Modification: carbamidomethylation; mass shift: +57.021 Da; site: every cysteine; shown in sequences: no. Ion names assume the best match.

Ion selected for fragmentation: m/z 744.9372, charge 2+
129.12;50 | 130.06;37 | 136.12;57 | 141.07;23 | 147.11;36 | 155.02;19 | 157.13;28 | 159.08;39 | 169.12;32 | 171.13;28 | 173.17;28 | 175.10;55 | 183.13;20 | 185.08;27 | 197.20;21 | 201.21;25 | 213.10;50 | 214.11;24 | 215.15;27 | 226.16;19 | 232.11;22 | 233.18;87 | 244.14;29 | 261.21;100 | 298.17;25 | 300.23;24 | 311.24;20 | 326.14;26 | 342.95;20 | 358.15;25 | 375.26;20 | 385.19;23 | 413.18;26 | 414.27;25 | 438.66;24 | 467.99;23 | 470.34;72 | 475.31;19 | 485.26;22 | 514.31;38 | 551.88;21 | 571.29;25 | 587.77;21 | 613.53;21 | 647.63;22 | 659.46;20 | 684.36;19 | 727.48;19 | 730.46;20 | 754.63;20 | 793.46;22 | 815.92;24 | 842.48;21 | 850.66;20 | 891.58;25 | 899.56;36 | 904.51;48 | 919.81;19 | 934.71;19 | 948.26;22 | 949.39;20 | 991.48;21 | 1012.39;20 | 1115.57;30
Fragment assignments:
* 147.11 = y1+ +K
* 470.34 = y4+ +PIL
* 571.29 = y5+ +T
* 684.36 = y6+ +L
* 342.95 = y6++
* 899.56 = y8+ +NT
* 1115.57 = y10+ +ES
* 261.21 = b2+ +LF
* 129.12 = y1-H2O+
* 485.26 = b4-H2O+
* 233.18 = a2+
* 475.31 = a4+
Call: LFLESNTLTPILK
Reliability: high, 99%
Modifications: none
Matched intensity: 28%
Bond coverage: 7 of 12
Source protein: Transcriptional regulator, MarR family protein (MSMEG_0448, A0QPM3)
Location: 62-74
Species: Mycolicibacterium smegmatis
Observed mass: 1487.860 Da
Residues whose order the peaks leave open: L1-F2, E4-S5, N6-T7, P10-L12

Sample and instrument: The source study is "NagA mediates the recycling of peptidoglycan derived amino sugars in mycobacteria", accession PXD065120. Species sampled: Mycolicibacterium smegmatis. The sample: material: whole cells; medium: Middlebrook 7H9; time: mid-exponential phase (OD600 0.8); genotype: wild type. Peptides were produced with trypsin as the protease. For these measurements the instrument was Orbitrap Fusion. Low-resolution MS/MS; allow 0.5 m/z on fragment masses.